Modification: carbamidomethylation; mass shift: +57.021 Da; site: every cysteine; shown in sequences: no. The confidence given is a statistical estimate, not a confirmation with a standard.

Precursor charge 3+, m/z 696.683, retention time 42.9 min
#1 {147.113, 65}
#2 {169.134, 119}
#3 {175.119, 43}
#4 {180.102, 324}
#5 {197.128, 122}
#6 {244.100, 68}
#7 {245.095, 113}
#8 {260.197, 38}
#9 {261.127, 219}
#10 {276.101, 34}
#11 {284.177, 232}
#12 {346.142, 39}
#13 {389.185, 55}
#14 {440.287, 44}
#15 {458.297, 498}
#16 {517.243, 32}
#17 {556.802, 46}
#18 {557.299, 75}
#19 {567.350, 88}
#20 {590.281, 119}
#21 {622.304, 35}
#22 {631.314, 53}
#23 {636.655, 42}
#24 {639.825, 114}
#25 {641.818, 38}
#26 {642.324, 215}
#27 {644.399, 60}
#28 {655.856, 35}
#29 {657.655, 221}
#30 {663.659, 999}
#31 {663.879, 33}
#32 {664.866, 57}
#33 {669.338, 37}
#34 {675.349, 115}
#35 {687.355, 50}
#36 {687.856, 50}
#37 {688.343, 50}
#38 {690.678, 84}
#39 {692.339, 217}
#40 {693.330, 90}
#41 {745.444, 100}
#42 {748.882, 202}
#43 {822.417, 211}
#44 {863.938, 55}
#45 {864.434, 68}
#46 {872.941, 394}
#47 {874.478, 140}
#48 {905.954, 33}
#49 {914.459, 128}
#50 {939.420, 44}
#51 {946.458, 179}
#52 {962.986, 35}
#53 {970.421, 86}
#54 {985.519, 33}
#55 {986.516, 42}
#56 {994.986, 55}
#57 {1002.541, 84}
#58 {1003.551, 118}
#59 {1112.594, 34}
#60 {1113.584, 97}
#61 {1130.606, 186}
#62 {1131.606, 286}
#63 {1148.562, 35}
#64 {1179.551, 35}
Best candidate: VPM[Oxidation]TFITNSNGEVDHRVR, very high
Modified residues: oxidation on M3
Formula: C88H142N28O29S
Bonds covered: 9 of 17
Measured neutral mass: 2087.027 Da
Order not fixed by the main ion series: N8-D14, H15-V17
Matched peaks: {"y1": 175.119, "y4": 567.350, "y4²⁺": 284.177, "y11²⁺": 641.818, "y12²⁺": 692.339, "y13²⁺": 748.882, "y14²⁺": 822.417, "y15²⁺": 872.941, "y16²⁺": 946.458, "y17²⁺": 994.986, "y17³⁺": 663.659, "b2": 197.128, "y15-H2O²⁺": 863.938, "y15-NH3²⁺": 864.434, "y16-CH4SO²⁺": 914.459, "y17-CH4SO²⁺": 962.986, "b6-H2O": 687.355, "a2": 169.134, "precursor-CH4SO³⁺": 675.349, "precursor-H2O³⁺": 690.678, "internal PM[Oxidation]T": 346.142}

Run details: Source organism: Homo sapiens. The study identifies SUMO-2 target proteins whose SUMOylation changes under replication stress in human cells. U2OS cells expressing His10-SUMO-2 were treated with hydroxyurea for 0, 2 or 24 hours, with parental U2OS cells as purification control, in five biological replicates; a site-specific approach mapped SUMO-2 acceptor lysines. Sample conditions: strain: U2OS; treatment: untreated; time: 0 h; extract: His10-SUMO-2 conjugate purification (denaturing). The enzyme used for digestion was trypsin. Fragmented using HCD.